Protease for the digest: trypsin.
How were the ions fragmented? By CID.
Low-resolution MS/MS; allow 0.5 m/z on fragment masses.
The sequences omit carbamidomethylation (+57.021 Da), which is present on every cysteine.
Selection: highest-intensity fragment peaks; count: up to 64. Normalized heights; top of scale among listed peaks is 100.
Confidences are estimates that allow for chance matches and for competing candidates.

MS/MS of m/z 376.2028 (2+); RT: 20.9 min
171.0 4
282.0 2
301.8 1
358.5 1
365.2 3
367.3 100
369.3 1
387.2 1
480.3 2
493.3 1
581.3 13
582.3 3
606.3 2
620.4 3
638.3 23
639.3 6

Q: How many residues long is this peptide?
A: 7 residues.

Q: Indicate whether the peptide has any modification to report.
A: No, nothing to report.

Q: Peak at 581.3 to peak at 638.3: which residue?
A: Delta = 57.0; match: glycine (G) (residue mass 57.0).

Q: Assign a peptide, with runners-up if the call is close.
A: IGTDAFK
Reliability: very high, 99%
Other candidates: -

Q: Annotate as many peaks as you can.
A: 171.0 is b2, 365.2 is y3, 367.3 is parent-H2O(2+), 387.2 is b4, 581.3 is y5, 582.3 is y5 iso1, 620.4 is y6-H2O, 638.3 is y6, 639.3 is y6 iso1

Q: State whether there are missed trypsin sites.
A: None.

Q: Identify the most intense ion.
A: m/z 367.3, ion parent-H2O(2+), the whole peptide after loss of water.